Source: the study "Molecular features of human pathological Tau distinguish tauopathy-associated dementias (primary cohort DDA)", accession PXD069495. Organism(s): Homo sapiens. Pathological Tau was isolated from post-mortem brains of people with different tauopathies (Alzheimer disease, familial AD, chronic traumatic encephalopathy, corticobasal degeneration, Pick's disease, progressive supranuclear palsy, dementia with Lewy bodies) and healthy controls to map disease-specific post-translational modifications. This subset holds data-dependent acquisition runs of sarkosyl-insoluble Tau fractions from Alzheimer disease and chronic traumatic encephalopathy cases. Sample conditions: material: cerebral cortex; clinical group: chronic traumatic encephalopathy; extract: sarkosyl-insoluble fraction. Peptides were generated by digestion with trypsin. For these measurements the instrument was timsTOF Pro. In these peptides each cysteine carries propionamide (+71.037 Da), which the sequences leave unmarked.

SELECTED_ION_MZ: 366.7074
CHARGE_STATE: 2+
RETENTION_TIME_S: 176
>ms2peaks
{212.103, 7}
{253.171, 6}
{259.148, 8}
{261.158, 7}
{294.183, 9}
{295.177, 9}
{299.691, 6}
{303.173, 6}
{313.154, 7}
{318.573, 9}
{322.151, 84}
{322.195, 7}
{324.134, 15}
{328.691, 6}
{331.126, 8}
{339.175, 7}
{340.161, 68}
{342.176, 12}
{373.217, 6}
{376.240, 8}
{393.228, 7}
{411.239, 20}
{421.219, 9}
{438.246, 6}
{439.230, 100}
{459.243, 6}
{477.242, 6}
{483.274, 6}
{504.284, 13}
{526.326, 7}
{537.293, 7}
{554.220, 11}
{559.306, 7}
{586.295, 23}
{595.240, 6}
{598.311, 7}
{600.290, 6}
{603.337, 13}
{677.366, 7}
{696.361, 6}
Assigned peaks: 294.183: y2 | 261.158: y5++ | 212.103: b2 | 340.161: b4 | 439.230: b5 | 586.295: b6 | 504.284: y5-NH3 | 322.151: b4-H2O | 421.219: b5-H2O | 411.239: a5 | 342.176: internal NGAV
Peptide candidates:
1. PNGAVFK	60%
Observed mass: 731.400 Da